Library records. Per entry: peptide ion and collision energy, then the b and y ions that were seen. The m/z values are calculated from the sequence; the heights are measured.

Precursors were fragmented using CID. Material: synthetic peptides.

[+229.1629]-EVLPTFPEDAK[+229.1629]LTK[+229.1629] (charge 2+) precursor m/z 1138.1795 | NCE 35
1917.1461 (7%) y13
1900.0831 (4%) b13
1818.0778 (11%) y12
1799.0355 (2%) b12
1704.9937 (100%) y11
1685.9514 (2%) b11
1607.9409 (8%) y10
1506.8932 (9%) y9
1359.8248 (44%) y8
1262.7720 (1%) y7
1257.6565 (31%) b9
1018.7025 (47%) y5
1013.5869 (2%) b7
959.0767 (23%) y13^2
950.5452 (11%) b13^2
947.6653 (2%) y4
916.5341 (20%) b6
909.5425 (11%) y12^2
900.0214 (5%) b12^2
853.0005 (34%) y11^2
843.4794 (6%) b11^2
804.4741 (2%) y10^2
769.4657 (5%) b5
753.9503 (4%) y9^2
680.4160 (6%) y8^2
668.4180 (1%) b4
590.4075 (2%) y3
571.3653 (48%) b3
477.3234 (3%) y2
458.2812 (27%) b2
376.2757 (3%) y1
359.2128 (11%) b1

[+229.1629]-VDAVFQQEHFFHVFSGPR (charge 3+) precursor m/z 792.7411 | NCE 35
1487.7179 (4%) y12
1430.7266 (4%) b10
1359.6593 (6%) y11
1283.6582 (7%) b9
1230.6167 (19%) y10
1146.5992 (51%) b8
1101.5521 (16%) b17^2
1093.5577 (60%) y9
1053.0258 (3%) b16^2
1024.5150 (18%) b15^2
1017.5566 (17%) b7
980.9990 (5%) b14^2
966.9788 (30%) y16^2
946.4894 (86%) y8
931.4603 (9%) y15^2
907.4648 (17%) b13^2
889.4981 (20%) b6
881.9261 (9%) y14^2
857.9306 (41%) b12^2
808.3918 (3%) y13^2
799.4210 (42%) y7
761.4395 (57%) b5
744.3625 (6%) y12^2
715.8669 (77%) b10^2
680.3333 (12%) y11^2
662.3621 (29%) y6
642.3327 (100%) b9^2
615.8120 (44%) y10^2
614.3711 (43%) b4
563.2936 (42%) y5
547.2825 (13%) y9^2
515.3027 (14%) b3
473.7483 (10%) y8^2
444.2656 (28%) b2
416.2252 (9%) y4
400.2141 (5%) y7^2
329.2386 (30%) b1
272.1717 (2%) y2

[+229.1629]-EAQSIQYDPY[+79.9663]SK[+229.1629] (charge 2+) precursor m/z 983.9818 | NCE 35
1608.7509 (2%) y11
1591.6879 (1%) b11
1409.6552 (3%) y9
1322.6230 (2%) y8
1164.5735 (90%) b8
1081.4805 (5%) y6
1049.5465 (10%) b7
918.4171 (10%) y5
886.4832 (12%) b6
803.3902 (100%) y4
758.4246 (10%) b5
706.3374 (1%) y3
705.3312 (5%) y9^2
645.3405 (6%) b4
558.3085 (5%) b3
463.3078 (2%) y2
430.2499 (2%) b2
376.2757 (4%) y1
359.2128 (3%) b1

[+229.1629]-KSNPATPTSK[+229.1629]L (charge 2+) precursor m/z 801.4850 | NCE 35
1244.7048 (2%) y10
1157.6727 (12%) y9
1043.6299 (49%) y8
1026.5781 (2%) b8
946.5771 (5%) y7
925.5305 (2%) b7
875.5400 (26%) y6
828.4777 (42%) b6
774.4922 (100%) y5
735.9377 (95%) b10^2
727.4300 (42%) b5
677.4395 (12%) y4
656.3929 (9%) b4
622.8560 (2%) y10^2
576.3918 (9%) y3
559.3401 (47%) b3
513.7927 (9%) b8^2
489.3598 (12%) y2
445.2972 (14%) b2
438.2736 (2%) y6^2
414.7425 (7%) b6^2
358.2652 (2%) b1

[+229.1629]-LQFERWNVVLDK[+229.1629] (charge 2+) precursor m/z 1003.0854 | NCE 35
1662.9165 (2%) y11
1629.8950 (100%) b11
1534.8579 (2%) y10
1514.8680 (11%) b10
1401.7841 (12%) b9
1302.7156 (8%) b8
1258.7469 (10%) y8
1203.6472 (4%) b7
1102.6458 (8%) y7
1089.6042 (2%) b6
916.5665 (2%) y6
903.5250 (6%) b5
831.9619 (10%) y11^2
815.4512 (62%) b11^2
802.5236 (6%) y5
767.9326 (2%) y10^2
757.9377 (6%) b10^2
747.4238 (12%) b4
703.4551 (7%) y4
701.3956 (6%) b9^2
694.3984 (1%) y9^2
651.8615 (2%) b8^2
629.8771 (9%) y8^2
618.3813 (2%) b3
604.3867 (10%) y3
602.3273 (2%) b7^2
491.3027 (7%) y2
471.3128 (4%) b2
376.2757 (52%) y1
343.2543 (3%) b1

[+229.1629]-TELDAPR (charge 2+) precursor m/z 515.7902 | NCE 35
856.4614 (2%) b6
759.4086 (12%) b5
700.3624 (2%) y6
688.3715 (100%) b4
573.3445 (3%) b3
571.3198 (5%) y5
460.2605 (7%) b2
458.2358 (1%) y4
343.2088 (77%) y3
331.2179 (2%) b1
272.1717 (3%) y2
175.1190 (11%) y1

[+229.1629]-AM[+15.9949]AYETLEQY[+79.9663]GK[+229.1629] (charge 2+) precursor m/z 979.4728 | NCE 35
1657.7382 (16%) y11
1582.6698 (19%) b11
1525.6483 (15%) b10
1510.7028 (20%) y10
1439.6656 (35%) y9
1282.6187 (21%) b9
1276.6024 (25%) y8
1154.5601 (64%) b8
1147.5598 (95%) y7
1046.5121 (65%) y6
1025.5175 (44%) b7
933.4280 (50%) y5
912.4334 (60%) b6
829.3727 (14%) y11^2
811.3857 (100%) b5
804.3854 (13%) y4
755.8550 (9%) y10^2
720.3365 (18%) y9^2
682.3431 (40%) b4
676.3268 (28%) y3
638.8048 (2%) y8^2
574.2835 (9%) y7^2
519.2798 (23%) b3
448.2427 (21%) b2
433.2972 (55%) y2
376.2757 (65%) y1
301.2073 (26%) b1

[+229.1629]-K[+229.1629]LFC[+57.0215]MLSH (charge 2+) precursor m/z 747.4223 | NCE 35
1338.7678 (43%) b7
1251.7358 (25%) b6
1138.6517 (11%) b5
1007.6112 (4%) b4
907.4164 (7%) y7
847.5806 (12%) b3
794.3324 (4%) y6
700.5121 (9%) b2
669.8875 (100%) b7^2
647.2640 (5%) y5
626.3715 (71%) b6^2
587.4281 (13%) b1
569.8295 (47%) b5^2
504.3093 (17%) b4^2
487.2333 (4%) y4
356.1928 (3%) y3
243.1088 (6%) y2

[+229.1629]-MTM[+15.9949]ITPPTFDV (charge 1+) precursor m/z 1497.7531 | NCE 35
1380.6741 (52%) b10
1265.6471 (13%) b9
1118.5787 (9%) b8
1036.5020 (2%) y9
920.4783 (1%) b6
889.4666 (2%) y8
823.4255 (100%) b5
776.3825 (7%) y7
722.3778 (27%) b4
675.3348 (69%) y6
609.2938 (13%) b3
578.2820 (3%) y5
462.2584 (7%) b2

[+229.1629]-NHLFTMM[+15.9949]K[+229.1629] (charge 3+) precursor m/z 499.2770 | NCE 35
973.5127 (2%) b6
902.4677 (11%) y5
842.4722 (17%) b5
755.3993 (51%) y4
741.4245 (31%) b4
654.3516 (46%) y3
594.3561 (54%) b3
576.8090 (3%) y7^2
560.7777 (28%) b7^2
523.3112 (100%) y2
508.2795 (5%) y6^2
487.2600 (45%) b6^2
481.2720 (82%) b2
451.7375 (40%) y5^2
421.7397 (89%) b5^2
378.2033 (38%) y4^2
376.2757 (52%) y1
371.2159 (54%) b4^2
344.2131 (8%) b1
327.6794 (22%) y3^2
297.6817 (80%) b3^2
262.1592 (12%) y2^2
241.1397 (12%) b2^2

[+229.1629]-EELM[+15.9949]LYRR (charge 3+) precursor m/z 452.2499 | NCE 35
601.3395 (67%) b3
590.8153 (67%) b7^2
488.2554 (67%) b2
434.2471 (100%) y6^2